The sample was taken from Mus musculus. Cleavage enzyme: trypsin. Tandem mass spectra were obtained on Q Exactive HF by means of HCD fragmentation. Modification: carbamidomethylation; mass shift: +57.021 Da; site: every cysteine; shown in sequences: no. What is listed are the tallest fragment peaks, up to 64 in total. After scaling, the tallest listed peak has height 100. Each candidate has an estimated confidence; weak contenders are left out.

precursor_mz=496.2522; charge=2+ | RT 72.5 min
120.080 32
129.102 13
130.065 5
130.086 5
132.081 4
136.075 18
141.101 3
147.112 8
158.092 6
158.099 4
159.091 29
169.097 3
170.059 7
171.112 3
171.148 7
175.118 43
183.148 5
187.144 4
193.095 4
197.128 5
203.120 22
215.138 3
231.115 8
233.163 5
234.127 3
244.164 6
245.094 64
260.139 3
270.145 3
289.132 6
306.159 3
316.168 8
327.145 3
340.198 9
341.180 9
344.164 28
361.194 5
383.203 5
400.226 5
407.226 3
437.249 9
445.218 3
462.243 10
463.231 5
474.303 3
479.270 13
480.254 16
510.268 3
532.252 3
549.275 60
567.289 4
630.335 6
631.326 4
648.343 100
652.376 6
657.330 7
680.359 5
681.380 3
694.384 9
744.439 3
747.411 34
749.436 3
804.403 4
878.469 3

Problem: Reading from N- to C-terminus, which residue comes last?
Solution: Arginine, R.

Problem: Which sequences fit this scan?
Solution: [Acetyl]-AMVVSTWR [high]

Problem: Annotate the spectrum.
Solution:
ion	m/z
y1-NH3	158.092
immonium W	159.091
y1	175.118
int MV-CO	203.120
int MV	231.115
b2	245.094
a3	316.168
b3	344.164
y2	361.194
y3-NH3	445.218
y3	462.243
y4-NH3	532.252
y4	549.275
y5-H2O	630.335
y5	648.343
y6	747.411
Probable co-eluting peptide: REPPSLLGYLSVR, charge 3, m/z 496.28; its peaks: b3 383.203, y4 474.303, b4 480.254, b5 567.289, y6 694.384